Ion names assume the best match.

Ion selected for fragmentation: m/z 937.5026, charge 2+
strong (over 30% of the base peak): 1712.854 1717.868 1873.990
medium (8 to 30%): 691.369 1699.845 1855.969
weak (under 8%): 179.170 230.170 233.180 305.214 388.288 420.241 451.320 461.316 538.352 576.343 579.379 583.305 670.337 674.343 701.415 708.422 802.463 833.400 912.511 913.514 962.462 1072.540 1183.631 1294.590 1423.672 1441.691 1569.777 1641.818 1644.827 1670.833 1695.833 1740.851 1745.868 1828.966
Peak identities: 451.320 is y1 | 1423.672 is b10 | 691.369 is y3-NH3 | 1873.990 is parent | 305.214 is intact tag
Call: [TMTpro]-SWSTVATEC[Carbamidomethyl]PK[TMTpro]
Certainty: 0.55
Other contenders: none
Measured neutral mass: 1872.991 Da

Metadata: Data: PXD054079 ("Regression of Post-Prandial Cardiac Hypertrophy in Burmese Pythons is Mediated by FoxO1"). In terms of species, the sample is from Python bivittatus. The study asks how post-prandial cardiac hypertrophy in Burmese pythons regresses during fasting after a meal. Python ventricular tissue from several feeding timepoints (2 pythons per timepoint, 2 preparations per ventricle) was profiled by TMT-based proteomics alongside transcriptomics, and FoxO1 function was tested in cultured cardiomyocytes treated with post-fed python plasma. Conditions of this sample: material: heart ventricle tissue; mixed: pooled feeding timepoints (TMT multiplex). Enzyme used for proteolysis: trypsin. Data were collected on Q Exactive HF-X. Multiply charged fragments may be listed at their singly charged m/z, since the data were charge-deconvoluted.